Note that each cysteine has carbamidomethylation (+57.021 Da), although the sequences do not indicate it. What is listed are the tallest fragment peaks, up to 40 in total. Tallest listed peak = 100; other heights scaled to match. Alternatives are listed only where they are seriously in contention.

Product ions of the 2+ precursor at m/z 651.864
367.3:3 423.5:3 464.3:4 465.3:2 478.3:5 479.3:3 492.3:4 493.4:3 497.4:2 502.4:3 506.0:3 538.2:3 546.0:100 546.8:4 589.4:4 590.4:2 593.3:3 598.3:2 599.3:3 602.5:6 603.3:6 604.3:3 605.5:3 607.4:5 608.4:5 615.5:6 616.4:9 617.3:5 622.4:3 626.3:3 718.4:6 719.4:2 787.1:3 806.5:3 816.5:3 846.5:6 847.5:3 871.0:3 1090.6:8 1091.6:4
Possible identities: {"VLPFKDWIER": 0.99}
Monoisotopic mass: 1301.7132 Da; Intensity explained: 55%; Species: Homo sapiens; Measured neutral mass: 1301.713 Da
Peak labels:
367.3 3 n/a
423.5 3 n/a
464.3 4 n/a
465.3 2 n/a
478.3 5 n/a
479.3 3 n/a
492.3 4 n/a
493.4 3 n/a
497.4 2 n/a
502.4 3 n/a
506.0 3 n/a
538.2 3 n/a
546.0 100 y8^2
546.8 4 n/a
589.4 4 n/a
590.4 2 n/a
593.3 3 n/a
598.3 2 n/a
599.3 3 n/a
602.5 6 n/a
603.3 6 y4
604.3 3 y4 iso1
605.5 3 n/a
607.4 5 n/a
608.4 5 n/a
615.5 6 n/a
616.4 9 n/a
617.3 5 n/a
622.4 3 n/a
626.3 3 n/a
718.4 6 y5
719.4 2 y5 iso1
787.1 3 n/a
806.5 3 n/a
816.5 3 n/a
846.5 6 y6
847.5 3 y6 iso1
871.0 3 n/a
1090.6 8 y8
1091.6 4 y8 iso1

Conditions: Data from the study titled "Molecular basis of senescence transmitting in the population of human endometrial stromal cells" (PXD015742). Biological source: Homo sapiens. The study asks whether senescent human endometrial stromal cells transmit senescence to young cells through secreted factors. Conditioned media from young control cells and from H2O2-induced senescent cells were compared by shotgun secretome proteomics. Recorded for this sample: strain: endometrial stromal cells from menstrual blood; material: conditioned medium (secretome); treatment: sublethal H2O2 oxidative stress (senescent); time: 7 days after oxidative stress; medium: serum-free DMEM/F12, 16 h conditioning. The proteins underwent trypsin digestion. Spectrometer: LTQ Orbitrap Velos. Fragments were measured at unit resolution, so match them within 0.5 m/z.